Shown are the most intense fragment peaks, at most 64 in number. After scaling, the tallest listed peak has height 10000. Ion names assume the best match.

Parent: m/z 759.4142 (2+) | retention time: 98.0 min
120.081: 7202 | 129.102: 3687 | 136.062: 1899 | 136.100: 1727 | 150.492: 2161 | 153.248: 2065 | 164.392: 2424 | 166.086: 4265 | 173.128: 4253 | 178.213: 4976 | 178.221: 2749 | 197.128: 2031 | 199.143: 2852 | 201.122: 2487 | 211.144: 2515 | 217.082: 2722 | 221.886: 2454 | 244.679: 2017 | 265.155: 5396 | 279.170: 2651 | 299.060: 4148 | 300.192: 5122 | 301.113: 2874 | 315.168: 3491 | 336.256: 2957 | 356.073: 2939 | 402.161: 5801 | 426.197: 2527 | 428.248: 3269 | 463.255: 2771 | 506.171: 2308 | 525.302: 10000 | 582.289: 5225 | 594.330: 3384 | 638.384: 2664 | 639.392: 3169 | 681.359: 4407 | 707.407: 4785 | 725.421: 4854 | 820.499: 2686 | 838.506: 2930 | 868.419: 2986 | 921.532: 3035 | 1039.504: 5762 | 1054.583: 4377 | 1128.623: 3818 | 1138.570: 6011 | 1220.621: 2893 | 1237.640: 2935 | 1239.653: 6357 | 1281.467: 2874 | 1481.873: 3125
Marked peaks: 120.081 is imm. F; 166.086 is y1; 211.144 is b2; 279.170 is y2; 300.192 is internal-VIS; 301.113 is internal-DGQ; 315.168 is internal-TNV; 402.161 is internal-TDGQ; 428.248 is internal-TNVI; 525.302 is b5; 638.384 is b6; 707.407 is b7-H2O; 725.421 is b7; 820.499 is b8-H2O; 838.506 is b8; 921.532 is b9-H2O; 1054.583 is b10; 1239.653 is b12
Peptide candidates:
1. IPTNVISITDGQIF - confident
Formula: C69H112N16O22 | Precursor mass error: +0.1 ppm | Cleavages seen: 8 of 13 | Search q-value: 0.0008 | Protein: ATP synthase F(1) complex subunit alpha, mitochondrial (ATP5F1A, P25705) | Residues: 381-394 | Precursor neutral mass: 1516.814 Da | Residues the ladder does not order: I1-P2, T3-V5, T9-D10, G11-Q12

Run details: Sample from Homo sapiens. Sample conditions: extract: HLA-I bound peptides (immunoprecipitation). The analysis was done without digesting the sample with a protease. Instrument and fragmentation method: Orbitrap Fusion Lumos, HCD.